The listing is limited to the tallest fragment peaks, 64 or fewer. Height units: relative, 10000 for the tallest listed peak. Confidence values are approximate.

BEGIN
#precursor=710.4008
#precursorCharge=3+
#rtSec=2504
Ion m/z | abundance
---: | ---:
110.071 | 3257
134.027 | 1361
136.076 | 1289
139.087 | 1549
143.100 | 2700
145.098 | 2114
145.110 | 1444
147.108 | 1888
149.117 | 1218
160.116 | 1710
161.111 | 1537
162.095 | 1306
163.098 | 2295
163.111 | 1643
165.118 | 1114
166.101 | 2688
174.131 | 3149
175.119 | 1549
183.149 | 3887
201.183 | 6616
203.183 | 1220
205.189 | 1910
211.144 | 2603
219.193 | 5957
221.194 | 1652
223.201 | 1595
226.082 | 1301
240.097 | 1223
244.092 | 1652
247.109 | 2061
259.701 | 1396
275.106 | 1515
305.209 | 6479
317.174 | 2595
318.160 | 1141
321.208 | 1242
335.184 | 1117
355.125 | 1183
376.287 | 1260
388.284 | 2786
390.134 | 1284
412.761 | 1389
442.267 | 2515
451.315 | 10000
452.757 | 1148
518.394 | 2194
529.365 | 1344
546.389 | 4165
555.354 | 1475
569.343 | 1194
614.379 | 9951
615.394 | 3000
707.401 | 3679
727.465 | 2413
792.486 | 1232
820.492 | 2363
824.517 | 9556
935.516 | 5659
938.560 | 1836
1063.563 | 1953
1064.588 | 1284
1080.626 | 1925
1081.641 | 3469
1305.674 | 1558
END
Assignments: y1 (451.315), y2 (614.379), y3 (727.465), y4 (824.517), y4++ (412.761), y5 (938.560), b2 (546.389), b3 (707.401), b4 (820.492), b5 (935.516), b6 (1063.563), b8 (1305.674), b2-NH3 (529.365), a2 (518.394), internal-C[+58.0055]LD (390.134), Y immonium (136.076), whole tag (305.209)
Peptide matches:
  K[+304.2054]IC[+58.0055]LDQQNPLYK[+304.2054], 90%
Neutral mass: 2128.181 Da

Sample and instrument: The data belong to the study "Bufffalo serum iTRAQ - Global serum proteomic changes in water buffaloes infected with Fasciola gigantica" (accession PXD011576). Species: Bos taurus. Sample conditions: material: serum; extract: abundant protein depletion (ProteoMiner), tryptic peptides. For digestion, trypsin was used. MS instrument: LTQ Orbitrap | fragmentation: HCD.